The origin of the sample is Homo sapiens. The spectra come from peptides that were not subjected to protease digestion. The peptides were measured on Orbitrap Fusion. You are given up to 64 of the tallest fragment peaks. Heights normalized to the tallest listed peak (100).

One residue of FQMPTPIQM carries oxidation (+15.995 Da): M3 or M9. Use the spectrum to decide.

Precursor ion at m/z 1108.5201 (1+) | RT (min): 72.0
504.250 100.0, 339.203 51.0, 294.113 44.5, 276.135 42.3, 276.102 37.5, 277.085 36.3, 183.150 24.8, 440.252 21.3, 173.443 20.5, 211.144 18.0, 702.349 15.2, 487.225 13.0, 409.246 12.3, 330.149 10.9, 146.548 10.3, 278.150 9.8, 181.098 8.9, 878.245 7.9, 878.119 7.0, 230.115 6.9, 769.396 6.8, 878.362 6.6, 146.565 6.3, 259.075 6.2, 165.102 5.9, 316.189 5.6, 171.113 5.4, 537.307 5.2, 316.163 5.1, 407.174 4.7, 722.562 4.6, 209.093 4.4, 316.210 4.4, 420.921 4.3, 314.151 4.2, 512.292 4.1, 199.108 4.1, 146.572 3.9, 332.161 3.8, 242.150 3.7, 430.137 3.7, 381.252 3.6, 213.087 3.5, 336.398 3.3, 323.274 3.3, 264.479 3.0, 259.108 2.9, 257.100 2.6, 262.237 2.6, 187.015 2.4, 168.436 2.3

Localized to M9: FQMPTPIQM[Oxidation]. The ions y2 at 294.113, y4 at 504.250 and y6 at 702.349 fit M9 and not M3.

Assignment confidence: 0.99
Fragment matches: y2 (294.113); y4 (504.250); y6 (702.349); b2 (276.135); b3 (407.174); y2-CH4SO (230.115); y2-H2O (276.102); y4-CH4SO (440.252); y4-NH3 (487.225); y7-CH4SO (769.396); int MPT (330.149); int PIQ (339.203); int PTPI (409.246); int PTPIQ (537.307)